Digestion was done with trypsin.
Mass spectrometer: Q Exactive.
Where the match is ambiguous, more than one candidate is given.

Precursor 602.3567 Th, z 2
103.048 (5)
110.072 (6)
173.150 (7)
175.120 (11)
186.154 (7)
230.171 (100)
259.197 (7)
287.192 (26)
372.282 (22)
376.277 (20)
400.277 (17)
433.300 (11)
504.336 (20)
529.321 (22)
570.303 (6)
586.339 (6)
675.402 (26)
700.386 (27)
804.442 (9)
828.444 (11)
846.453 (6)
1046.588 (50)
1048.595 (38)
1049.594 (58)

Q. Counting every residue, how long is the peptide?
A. 8 residues long.

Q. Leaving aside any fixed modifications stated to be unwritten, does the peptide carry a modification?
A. Yes. What should be reported: a TMT 6/10/11-plex tag on the N-terminus and a TMT 6/10/11-plex tag on K8.

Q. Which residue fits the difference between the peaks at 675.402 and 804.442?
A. The residue matching the gap of 129.040 is glutamate (E), residue mass 129.043.

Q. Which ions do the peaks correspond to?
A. 376.277 is y1, 433.300 is y2, 504.336 is y3, 675.402 is y5, 804.442 is y6, 287.192 is b1, 400.277 is b2, 529.321 is b3, 586.339 is b4, 700.386 is b5, 828.444 is b7, 259.197 is a1, 372.282 is a2, 230.171 is tag ion

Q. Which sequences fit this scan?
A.
  (tmt)-GLEGNAGK(tmt) - very strong

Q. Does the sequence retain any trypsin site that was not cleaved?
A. No missed cleavages.